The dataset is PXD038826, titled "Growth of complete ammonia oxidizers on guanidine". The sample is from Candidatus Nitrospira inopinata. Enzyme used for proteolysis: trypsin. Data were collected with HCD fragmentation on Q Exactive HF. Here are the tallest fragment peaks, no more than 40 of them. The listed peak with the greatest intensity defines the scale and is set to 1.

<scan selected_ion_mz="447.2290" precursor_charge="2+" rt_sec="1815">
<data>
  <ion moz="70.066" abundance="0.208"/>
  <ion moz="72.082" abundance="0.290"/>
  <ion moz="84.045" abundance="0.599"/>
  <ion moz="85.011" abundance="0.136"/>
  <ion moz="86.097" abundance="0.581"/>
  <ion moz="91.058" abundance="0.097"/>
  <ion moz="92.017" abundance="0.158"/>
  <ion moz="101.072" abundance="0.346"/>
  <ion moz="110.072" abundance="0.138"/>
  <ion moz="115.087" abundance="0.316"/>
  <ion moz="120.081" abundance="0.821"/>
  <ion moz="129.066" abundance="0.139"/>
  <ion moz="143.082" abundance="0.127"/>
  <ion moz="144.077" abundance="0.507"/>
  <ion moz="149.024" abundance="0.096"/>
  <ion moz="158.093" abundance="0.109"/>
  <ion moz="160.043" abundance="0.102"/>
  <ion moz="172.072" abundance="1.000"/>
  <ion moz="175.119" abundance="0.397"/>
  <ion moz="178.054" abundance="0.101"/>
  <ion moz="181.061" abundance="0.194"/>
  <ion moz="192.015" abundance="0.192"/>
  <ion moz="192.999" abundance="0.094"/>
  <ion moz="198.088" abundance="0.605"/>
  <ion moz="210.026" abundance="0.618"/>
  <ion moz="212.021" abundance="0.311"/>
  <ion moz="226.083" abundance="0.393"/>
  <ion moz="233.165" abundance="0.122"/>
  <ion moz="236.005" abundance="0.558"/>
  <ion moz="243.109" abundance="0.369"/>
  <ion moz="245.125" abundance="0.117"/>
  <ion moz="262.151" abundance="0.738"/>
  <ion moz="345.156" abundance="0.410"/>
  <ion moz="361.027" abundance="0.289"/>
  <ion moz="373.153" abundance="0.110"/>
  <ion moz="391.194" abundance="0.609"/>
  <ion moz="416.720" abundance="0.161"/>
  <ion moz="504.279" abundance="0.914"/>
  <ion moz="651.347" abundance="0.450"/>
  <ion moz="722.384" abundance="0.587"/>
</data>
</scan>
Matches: {"[+43.0058]-QAFIESR": "fairly confident, 90%"}
PTMs: carbamylation on the N-terminus; Calculated mass: 892.4403 Da; Matched intensity: 61%; Bonds covered: 6 of 6; From protein: Transcription elongation factor GreA (greA, A0A0S4KWS3); Organism: Candidatus Nitrospira; Precursor neutral mass: 892.443 Da
Peak labels: imm(E-H2O) 84.05; imm(L/I) 86.10; imm(Q) 101.07; imm(F) 120.08; a1 144.08; y1-NH3 158.09; b1 172.07; y1 175.12; b2-NH3 226.08; b2 243.11; y2-NH3 245.13; y2 262.15; b3-NH3 373.15; y3 391.19; y4 504.28; y5 651.35; y6 722.38